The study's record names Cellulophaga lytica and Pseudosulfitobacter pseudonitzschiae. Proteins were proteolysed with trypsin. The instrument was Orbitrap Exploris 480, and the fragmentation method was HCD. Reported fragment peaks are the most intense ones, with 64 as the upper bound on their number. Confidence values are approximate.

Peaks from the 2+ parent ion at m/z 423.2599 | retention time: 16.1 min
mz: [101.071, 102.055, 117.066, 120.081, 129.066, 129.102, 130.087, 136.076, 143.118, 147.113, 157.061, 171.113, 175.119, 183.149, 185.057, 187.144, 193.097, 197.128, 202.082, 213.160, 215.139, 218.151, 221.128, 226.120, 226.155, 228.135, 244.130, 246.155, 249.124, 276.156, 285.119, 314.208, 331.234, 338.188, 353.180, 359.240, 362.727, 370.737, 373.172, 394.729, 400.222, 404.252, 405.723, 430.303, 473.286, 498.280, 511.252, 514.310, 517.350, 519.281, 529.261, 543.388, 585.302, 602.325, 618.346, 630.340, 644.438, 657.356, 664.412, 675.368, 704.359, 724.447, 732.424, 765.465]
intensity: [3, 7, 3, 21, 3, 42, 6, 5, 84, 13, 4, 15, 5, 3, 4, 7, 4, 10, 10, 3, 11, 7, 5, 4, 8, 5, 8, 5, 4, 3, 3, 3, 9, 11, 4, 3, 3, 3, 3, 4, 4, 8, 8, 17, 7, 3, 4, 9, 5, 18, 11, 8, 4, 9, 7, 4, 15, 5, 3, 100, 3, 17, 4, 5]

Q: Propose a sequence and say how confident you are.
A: SNTIVLAK - high

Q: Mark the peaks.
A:
129.102: y(1)-18
430.303: y(4)
644.438: y(6)
147.113: y(1)
202.082: b(2)
331.234: y(3)
543.388: y(5)
218.151: y(2)
130.087: y(1)-17
185.057: b(2)-17
370.737: y(7)-18^2
285.119: b(3)-18
314.208: y(3)-17